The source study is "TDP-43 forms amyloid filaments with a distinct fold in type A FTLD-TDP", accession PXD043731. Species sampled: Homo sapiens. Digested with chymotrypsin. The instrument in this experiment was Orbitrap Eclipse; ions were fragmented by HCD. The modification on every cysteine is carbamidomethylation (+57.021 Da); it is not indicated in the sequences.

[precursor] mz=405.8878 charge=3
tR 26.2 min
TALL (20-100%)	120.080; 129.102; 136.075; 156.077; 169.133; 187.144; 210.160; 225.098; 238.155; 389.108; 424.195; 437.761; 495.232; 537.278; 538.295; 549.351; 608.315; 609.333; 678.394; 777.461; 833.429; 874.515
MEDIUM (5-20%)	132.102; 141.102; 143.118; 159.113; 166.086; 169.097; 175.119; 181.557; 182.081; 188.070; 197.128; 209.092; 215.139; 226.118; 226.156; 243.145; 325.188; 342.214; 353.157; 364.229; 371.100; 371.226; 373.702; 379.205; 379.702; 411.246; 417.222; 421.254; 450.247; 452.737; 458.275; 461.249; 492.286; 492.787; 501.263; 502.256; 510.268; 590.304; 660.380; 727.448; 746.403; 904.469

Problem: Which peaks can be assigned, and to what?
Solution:
imm Y: 136.075
y1: 182.081
a2: 187.144
b2-H2O: 197.128
b2: 215.139
y6^2: 373.702
y7^2: 417.222
y8^2: 452.737
y9^2: 501.263
y4: 538.295
y5: 609.333
y6: 746.403
y7: 833.429
y8: 904.469

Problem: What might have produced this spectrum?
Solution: TLPASHATRVY
How sure: near certain